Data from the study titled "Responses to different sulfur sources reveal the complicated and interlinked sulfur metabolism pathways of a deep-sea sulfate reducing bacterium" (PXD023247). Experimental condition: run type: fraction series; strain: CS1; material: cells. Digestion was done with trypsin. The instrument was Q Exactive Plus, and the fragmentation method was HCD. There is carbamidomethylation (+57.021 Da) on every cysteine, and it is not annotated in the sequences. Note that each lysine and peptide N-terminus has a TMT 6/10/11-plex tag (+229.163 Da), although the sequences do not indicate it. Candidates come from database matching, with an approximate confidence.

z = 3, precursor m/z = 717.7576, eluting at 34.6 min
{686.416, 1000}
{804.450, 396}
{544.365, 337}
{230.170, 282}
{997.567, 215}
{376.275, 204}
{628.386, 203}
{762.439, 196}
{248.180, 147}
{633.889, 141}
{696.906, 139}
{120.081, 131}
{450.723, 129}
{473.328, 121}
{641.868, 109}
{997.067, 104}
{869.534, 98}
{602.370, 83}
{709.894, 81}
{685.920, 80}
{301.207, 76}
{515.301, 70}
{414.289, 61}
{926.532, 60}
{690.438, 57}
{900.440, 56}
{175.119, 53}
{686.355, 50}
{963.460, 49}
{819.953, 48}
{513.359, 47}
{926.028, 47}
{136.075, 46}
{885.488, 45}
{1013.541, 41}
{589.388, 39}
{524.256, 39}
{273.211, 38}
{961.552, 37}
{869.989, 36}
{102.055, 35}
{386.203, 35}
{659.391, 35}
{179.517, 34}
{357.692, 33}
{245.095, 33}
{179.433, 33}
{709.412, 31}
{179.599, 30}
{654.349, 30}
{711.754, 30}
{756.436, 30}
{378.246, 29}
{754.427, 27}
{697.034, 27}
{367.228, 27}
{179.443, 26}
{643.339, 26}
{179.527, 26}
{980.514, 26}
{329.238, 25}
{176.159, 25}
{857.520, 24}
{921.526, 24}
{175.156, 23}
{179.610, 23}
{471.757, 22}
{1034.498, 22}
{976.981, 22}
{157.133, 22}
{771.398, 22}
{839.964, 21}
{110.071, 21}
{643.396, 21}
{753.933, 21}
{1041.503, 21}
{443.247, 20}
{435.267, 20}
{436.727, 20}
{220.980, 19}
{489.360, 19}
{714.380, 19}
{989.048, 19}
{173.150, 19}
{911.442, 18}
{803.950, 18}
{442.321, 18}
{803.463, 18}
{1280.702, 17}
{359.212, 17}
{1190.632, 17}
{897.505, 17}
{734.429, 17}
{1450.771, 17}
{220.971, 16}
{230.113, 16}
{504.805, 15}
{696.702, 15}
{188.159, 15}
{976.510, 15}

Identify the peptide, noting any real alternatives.
ALVDQEGAIRPIDAPK
Confidence in the match: 0.99
Other contenders: none found

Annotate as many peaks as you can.
immonium E (102.055), tag ion (230.170), a1 (273.211), b1 (301.207), y1 (376.275), b2 (414.289), y6 2+ (435.267), y2 (473.328), y7-NH3 2+ (504.805), b3 (513.359), y3 (544.365), b4 (628.386), y10 2+ (633.889), b10 2+ (641.868), y4 (659.391), parent-H2O 3+ (711.754), y12-NH3 2+ (753.933), b5 (756.436), y12 2+ (762.439), b13 2+ (804.450), y13 2+ (819.953), b14 2+ (839.964), y6 (869.534), b6 (885.488), y15 2+ (926.028), y15 2+ isotope (926.532), b8 (1013.541)

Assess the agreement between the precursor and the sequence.
The error is +2.1 ppm, given a calculated m/z of 717.7561.

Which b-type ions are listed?
b1, b2, b3, b4, b5, b6, b8, b10, b13 and b14.

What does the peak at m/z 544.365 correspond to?
The ion at m/z 544.365 is y3, corresponding to the last 3 residues (APK), charge 1+.